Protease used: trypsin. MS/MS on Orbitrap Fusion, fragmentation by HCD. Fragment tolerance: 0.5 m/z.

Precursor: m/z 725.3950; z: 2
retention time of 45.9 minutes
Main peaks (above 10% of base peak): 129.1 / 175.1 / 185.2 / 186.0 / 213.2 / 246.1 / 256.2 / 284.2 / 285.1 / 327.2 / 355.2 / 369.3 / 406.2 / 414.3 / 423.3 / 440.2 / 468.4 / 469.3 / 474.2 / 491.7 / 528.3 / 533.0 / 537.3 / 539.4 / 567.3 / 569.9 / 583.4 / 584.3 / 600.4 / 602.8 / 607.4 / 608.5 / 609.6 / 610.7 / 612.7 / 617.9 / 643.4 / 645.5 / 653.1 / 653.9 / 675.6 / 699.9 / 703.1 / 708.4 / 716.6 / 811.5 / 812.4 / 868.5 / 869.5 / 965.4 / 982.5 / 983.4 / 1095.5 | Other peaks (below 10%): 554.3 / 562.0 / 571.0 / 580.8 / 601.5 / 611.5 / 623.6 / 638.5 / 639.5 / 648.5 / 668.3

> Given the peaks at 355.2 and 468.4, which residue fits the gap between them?
The observed gap, 113.2, agrees with the residue mass of leucine or isoleucine (L/I), 113.1.

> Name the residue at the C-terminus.
R (arginine).

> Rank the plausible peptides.
VIAALNGPADNPAAR
How sure: secure
Alternatives: none

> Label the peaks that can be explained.
175.1 y1; 185.2 a2; 213.2 b2; 246.1 y2; 256.2 a3; 284.2 b3; 327.2 a4; 355.2 b4; 406.2 y8^2+; 414.3 y4; 468.4 b5; 528.3 y5; 639.5 b7; 643.4 y6; 716.6 parent-H2O^2+; 811.5 y8; 812.4 y8 iso1; 868.5 y9; 869.5 y9 iso1; 982.5 y10; 983.4 y10 iso1; 1095.5 y11

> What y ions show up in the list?
y1, y2, y4, y5, y6, y8, y9, y10 and y11.

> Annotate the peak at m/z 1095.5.
At m/z 1095.5 the ion is y11, which denotes the last 11 residues (LNGPADNPAAR), charge 1+.

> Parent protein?
TIGR03087 family PEP-CTERM/XrtA system glycosyltransferase (N4G62_10955, A0ABU5LS21, Sphingomonas sanguinis), residues 347 to 361.